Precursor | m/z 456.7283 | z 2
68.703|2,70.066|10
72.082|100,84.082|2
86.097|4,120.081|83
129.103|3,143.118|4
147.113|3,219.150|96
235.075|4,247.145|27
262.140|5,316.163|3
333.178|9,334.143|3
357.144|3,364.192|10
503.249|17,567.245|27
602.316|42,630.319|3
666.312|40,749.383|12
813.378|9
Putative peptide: VFVSM(+15.99)ADK
Probability correct: 0.99
Mods: oxidation on M5
Chemical formula: C40H65N9O13S
Calculated mass: 911.4423 Da
Mass error: -0.2 ppm
Share of listed intensity explained: 93%
Backbone bonds with an ion: 6 of 7
Protein's organism: Chlamydomonas reinhardtii
Observed mass: 911.442 Da
Order taken from the database: S4-M5
What each peak is: 72.082 (imm(V)) | 84.082 (imm(K-NH3)) | 120.081 (imm(F)) | 129.103 (y(1)-H2O) | 147.113 (y(1)) | 219.150 (a(2)) | 235.075 (internal SM(+15.99)) | 247.145 (b(2)) | 262.140 (y(2)) | 333.178 (y(3)) | 334.143 (internal VSM(+15.99)) | 503.249 (y(5)-CH4SO) | 567.245 (y(5)) | 602.316 (y(6)-CH4SO) | 666.312 (y(6)) | 749.383 (y(7)-CH4SO) | 813.378 (y(7))

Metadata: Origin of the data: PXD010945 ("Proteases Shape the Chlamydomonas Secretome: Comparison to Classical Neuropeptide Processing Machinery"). The material is from Chlamydomonas reinhardtii. Conditions of this sample: material: soluble secretome of mating gametes; extract: SDS-PAGE gel slice, tryptic digest. Cleavage enzyme: trypsin. Recorded on Orbitrap Fusion.